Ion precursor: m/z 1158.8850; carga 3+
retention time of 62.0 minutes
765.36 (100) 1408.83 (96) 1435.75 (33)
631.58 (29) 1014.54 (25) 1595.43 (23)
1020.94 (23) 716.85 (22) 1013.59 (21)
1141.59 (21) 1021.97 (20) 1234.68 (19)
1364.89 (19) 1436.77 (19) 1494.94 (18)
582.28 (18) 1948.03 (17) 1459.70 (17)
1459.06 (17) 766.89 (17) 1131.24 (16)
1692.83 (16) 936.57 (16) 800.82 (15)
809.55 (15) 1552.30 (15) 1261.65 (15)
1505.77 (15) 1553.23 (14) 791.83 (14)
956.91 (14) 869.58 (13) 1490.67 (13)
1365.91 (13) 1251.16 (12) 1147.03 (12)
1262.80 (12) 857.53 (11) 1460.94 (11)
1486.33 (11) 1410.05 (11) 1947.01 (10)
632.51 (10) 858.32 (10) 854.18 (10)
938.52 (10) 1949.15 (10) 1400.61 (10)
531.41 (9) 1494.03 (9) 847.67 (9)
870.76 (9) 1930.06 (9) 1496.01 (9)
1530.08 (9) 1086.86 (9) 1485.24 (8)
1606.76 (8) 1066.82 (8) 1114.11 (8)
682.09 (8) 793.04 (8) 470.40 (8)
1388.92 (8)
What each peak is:
  531.41 y4
  869.58 y7 +PLK
  1261.65 y10 +PQS[Phospho]
  631.58 y10^2+
  765.36 y13^2+ +PAV
  1020.94 y18^2+
  1114.11 y20^2+ +SV
  1364.89 y24^2+
  1459.06 y26^2+ +TS
  1505.77 b15
  1947.01 b19
  1408.83 b27^2+
  1530.08 b29^2+ +KN
  1066.82 y9-H3PO4
  936.57 y17-H3PO4^2+
  1485.24 y27-H2O^2+
  1013.59 b20-H2O^2+
  1147.03 b23-H2O^2+
  938.52 y8-H3PO4 or b18^2+
  870.76 y7 isotope
Interpretation: SGEVDATSDQEESVAWALAPAVPQS[Phospho]PLKNELR
Est. probability: 0.95
Runners-up: none found
Elemental formula: C146H233N40O56P
Calculated monoisotopic mass: 3473.6352 Da
Backbone bonds with an ion: 11 of 31
Source protein: Holliday junction recognition protein (HJURP, Q8NCD3)
Species: Homo sapiens
Measured neutral mass: 3473.633 Da

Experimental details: Organism(s): Homo sapiens. Digestion protease: trypsin. Acquired on LTQ Orbitrap Velos with CID. The fragment scans are low resolution (about ±0.5 m/z).